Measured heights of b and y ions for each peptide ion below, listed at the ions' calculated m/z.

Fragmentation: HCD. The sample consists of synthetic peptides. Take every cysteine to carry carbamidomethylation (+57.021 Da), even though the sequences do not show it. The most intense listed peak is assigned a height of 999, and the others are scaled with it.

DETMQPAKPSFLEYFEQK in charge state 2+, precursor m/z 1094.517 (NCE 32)
147.113, 110 [y1];
245.077, 390 [b2];
275.171, 200 [y2];
346.124, 999 [b3];
404.214, 100 [y3];
477.165, 170 [b4];
551.282, 230 [y4];
605.224, 90 [b5];
708.364, 30 [y11 2+];
714.346, 200 [y5];
773.313, 30 [b7];
792.409, 50 [y13 2+];
843.388, 90 [y6];
901.408, 20 [b8];
956.472, 40 [y7];
1103.541, 20 [y8];
1190.573, 30 [y9];
1232.562, 10 [b11];
1287.626, 440 [y10];
1415.721, 70 [y11];
1474.688, 40 [b13];
1486.758, 30 [y12];
1583.810, 240 [y13]

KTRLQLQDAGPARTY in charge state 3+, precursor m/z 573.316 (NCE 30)
182.081, 154 [y1];
283.129, 38 [y2];
304.164, 346 [y5 2+];
314.200, 38 [b5 2+];
332.674, 154 [y6 2+];
370.742, 230 [b6 2+];
434.772, 346 [b7 2+];
492.285, 653 [b8 2+];
510.267, 115 [y4];
527.804, 307 [b9 2+];
556.315, 192 [b10 2+];
607.320, 615 [y5];
627.394, 154 [b5];
664.341, 999 [y6];
735.378, 577 [y7];
740.478, 154 [b6];
744.900, 77 [y13 2+];
795.423, 346 [y14 2+];
850.405, 653 [y8];
868.536, 77 [b7];
978.464, 115 [y9];
983.563, 77 [b8]

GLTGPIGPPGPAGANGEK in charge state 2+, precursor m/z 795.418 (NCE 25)
147.113, 30 [y1];
171.113, 20 [b2];
272.160, 20 [b3];
276.155, 20 [y2];
329.182, 30 [b4];
333.177, 40 [y3];
426.235, 100 [b5];
447.220, 60 [y4];
497.751, 100 [y11 2+];
518.257, 20 [y5];
526.262, 90 [y12 2+];
539.319, 180 [b6];
575.278, 60 [y6];
596.340, 260 [b7];
631.330, 460 [y14 2+];
659.841, 490 [y15 2+];
693.393, 50 [b8];
710.365, 370 [y16 2+];
743.368, 50 [y8];
790.446, 10 [b9];
800.390, 70 [y9];
847.467, 30 [b10];
897.442, 150 [y10];
994.495, 999 [y11];
1015.557, 40 [b12];
1051.517, 809 [y12];
1143.616, 20 [b14];
1164.601, 30 [y13];
1257.659, 20 [b15];
1261.654, 120 [y14];
1318.675, 70 [y15];
1419.723, 10 [y16];
1443.723, 30 [b17]

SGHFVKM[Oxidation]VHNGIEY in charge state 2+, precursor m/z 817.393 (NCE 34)
182.081, 30 [y1];
282.120, 999 [b3];
311.124, 30 [y2];
402.197, 20 [b7 2+];
429.188, 500 [b4];
520.261, 60 [b9 2+];
528.257, 280 [b5];
577.282, 80 [b10 2+];
605.793, 200 [b11 2+];
656.352, 40 [b6];
662.335, 70 [b12 2+];
726.856, 60 [b13 2+];
745.366, 20 [y12 2+];
803.387, 30 [b7];
902.455, 50 [b8];
1039.514, 30 [b9];
1106.530, 40 [y9];
1205.598, 40 [y10];
1352.667, 20 [y11]